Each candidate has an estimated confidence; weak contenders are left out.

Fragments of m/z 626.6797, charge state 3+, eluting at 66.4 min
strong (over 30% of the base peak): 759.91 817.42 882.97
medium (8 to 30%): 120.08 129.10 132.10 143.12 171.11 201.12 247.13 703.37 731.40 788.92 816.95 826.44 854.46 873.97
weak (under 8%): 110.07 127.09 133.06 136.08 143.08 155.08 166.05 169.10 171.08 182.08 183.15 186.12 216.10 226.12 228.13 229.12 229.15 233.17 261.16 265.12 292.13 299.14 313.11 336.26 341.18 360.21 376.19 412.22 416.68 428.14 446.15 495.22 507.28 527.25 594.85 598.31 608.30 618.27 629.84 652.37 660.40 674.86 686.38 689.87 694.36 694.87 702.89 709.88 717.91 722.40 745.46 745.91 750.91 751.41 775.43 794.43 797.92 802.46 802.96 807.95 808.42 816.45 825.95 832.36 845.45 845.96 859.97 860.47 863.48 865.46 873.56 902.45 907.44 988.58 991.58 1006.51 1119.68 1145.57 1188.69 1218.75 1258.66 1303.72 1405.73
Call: LGGTDDTVKKKDLFLDL
Conf.: 0.99
Theoretical neutral mass: 1877.0146 Da
Error: +1.4 ppm
Backbone bonds with an ion: 15 of 16
Order not shown by the fragments: K11-D12
Fragment ions: y(16)^2+ 882.97 | b(14)^2+ 759.91 | y(15)^2+ 854.46 | b(16)^2+ 873.97 | b(2) 171.11 | y(2) 247.13 | a(2) 143.12 | immonium F 120.08 | b(15)^2+ M+1 816.95 | y(1) 132.10 | internal TV 201.12 | b(15)^2+ 816.45 | b(14)-18^2+ M+1 751.41 | y(2)-18 229.12 | b(14)-18^2+ 750.91 | y(9) 1119.68 | y(12)^2+ 717.91 | y(15)-18^2+ M+1 845.96 | b(3) 228.13 | y(8) 991.58 | y(11)^2+ 660.40 | y(13)^2+ 775.43 | internal LF-28 233.17 | y(14)^2+ 825.95 | y(15)-18^2+ 845.45 | b(12) 1258.66 | b(16)-17^2+ 865.46 | b(12)^2+ 629.84 | internal LF 261.16 | internal DLF 376.19 | b(13)^2+ 686.38 | y(7) 863.48 | internal GGT 216.10 | y(4) 507.28 | y(10) 1218.75 | y(3) 360.21

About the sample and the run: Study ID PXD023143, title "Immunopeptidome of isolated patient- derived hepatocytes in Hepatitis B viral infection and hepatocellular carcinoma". This sample is of Homo sapiens origin. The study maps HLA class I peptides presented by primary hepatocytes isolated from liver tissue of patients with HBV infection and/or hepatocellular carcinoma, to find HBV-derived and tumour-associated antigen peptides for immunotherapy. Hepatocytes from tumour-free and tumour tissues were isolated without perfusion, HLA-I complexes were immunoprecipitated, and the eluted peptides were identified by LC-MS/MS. Recorded for this sample: extract: HLA-I bound peptides (immunoprecipitation). Keep in mind that nobody digested this sample with a protease before measuring it. The spectra come from Orbitrap Fusion Lumos, and fragmentation was by HCD.